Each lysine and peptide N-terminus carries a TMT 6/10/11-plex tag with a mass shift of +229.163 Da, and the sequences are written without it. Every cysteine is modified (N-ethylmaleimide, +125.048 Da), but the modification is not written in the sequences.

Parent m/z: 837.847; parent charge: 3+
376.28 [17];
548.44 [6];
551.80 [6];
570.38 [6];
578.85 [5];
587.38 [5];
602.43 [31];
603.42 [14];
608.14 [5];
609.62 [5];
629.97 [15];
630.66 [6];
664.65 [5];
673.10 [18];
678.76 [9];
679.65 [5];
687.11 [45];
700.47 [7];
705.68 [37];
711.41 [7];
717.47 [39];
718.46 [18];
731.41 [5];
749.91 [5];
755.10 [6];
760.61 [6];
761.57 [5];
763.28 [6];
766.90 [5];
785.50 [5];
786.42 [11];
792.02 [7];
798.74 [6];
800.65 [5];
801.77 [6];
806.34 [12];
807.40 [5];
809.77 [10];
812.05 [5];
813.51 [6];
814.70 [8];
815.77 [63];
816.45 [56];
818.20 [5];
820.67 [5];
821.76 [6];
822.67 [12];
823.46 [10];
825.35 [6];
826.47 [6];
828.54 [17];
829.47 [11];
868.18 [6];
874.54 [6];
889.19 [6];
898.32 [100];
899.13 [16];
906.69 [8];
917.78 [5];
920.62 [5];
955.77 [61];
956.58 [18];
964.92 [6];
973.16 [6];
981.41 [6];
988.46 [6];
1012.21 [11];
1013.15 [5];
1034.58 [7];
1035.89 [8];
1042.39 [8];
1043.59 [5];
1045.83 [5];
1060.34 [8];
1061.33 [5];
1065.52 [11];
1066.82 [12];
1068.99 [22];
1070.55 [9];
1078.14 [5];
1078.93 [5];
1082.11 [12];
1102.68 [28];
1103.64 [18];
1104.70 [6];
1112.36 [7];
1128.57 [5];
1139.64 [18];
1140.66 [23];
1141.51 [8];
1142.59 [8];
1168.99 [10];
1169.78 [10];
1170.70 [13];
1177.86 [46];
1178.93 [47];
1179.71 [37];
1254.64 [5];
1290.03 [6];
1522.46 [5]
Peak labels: 376.28 (y(1) +K), 602.43 (y(3) +LI), 717.47 (y(4) +D), 1139.64 (y(8)), 570.38 (y(8)++), 705.68 (y(10)++ +RN), 806.34 (y(12)++ +SD), 906.69 (y(14)++ +LS), 587.38 (b(1) +K), 813.51 (b(3) +LL), 1102.68 (b(6) +SSD), 551.80 (b(6)++), 629.97 (b(7)++ +R), 687.11 (b(8)++ +N), 898.32 (b(12)++), 955.77 (b(13)++ +D), 1012.21 (b(14)++ +L), 1068.99 (b(15)++ +I), 785.50 (a(3)), 603.42 (y(3) isotope), 718.46 (y(4) isotope), 1103.64 (b(6) isotope)
Best candidate: KLLSSDRNPPIDDLIK
How sure: 99%
Formula: C104[13C]12H198N25[15N]3O32 | Share of listed intensity explained: 40% | Order not shown by the fragments: S5-D6, P9-D12

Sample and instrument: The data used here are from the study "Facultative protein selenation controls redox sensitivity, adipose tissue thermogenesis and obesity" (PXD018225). The material is from Mus musculus. Digestion: trypsin. The mass spectrometer used was LTQ Orbitrap Velos, with CID as the fragmentation method. Fragment m/z values are accurate only to about 0.5.